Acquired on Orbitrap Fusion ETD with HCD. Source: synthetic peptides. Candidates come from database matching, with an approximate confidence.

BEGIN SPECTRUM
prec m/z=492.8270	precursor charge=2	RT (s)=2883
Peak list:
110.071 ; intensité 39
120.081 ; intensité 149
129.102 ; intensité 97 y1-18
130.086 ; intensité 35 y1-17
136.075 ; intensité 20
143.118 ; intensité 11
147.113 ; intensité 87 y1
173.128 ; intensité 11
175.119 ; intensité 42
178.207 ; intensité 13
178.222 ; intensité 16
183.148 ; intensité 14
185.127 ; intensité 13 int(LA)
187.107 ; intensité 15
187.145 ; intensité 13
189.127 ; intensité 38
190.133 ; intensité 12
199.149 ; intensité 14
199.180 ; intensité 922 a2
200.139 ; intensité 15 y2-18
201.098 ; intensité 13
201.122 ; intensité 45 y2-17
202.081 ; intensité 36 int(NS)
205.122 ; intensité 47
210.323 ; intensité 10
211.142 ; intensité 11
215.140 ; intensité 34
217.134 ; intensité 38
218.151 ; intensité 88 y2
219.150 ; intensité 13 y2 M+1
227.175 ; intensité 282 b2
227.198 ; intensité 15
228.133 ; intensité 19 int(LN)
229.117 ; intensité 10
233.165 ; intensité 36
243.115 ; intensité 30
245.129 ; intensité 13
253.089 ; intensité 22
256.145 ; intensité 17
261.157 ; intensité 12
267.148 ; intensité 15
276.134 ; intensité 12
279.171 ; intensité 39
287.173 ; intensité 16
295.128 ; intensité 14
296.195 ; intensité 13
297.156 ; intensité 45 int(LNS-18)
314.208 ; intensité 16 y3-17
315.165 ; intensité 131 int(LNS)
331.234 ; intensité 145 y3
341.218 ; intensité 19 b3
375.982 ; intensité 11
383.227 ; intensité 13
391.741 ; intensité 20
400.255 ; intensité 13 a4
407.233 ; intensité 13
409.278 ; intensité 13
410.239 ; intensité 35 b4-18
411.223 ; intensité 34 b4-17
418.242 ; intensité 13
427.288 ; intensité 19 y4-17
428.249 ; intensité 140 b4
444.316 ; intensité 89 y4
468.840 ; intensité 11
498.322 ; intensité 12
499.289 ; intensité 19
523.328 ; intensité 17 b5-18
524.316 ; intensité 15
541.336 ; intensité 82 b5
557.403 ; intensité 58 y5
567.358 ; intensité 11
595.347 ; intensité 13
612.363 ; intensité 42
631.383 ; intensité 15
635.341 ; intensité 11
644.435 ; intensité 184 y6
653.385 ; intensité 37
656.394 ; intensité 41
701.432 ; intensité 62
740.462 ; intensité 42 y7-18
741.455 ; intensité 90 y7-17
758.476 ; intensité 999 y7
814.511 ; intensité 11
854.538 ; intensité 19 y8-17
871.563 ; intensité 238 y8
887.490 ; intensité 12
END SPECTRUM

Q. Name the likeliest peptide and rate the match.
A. LLNSLILAK 0.99

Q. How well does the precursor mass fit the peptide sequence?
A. By calculation the m/z is 492.8262, which means an error of +1.6 ppm.

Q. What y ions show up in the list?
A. y1, y2, y3, y4, y5, y6, y7 and y8.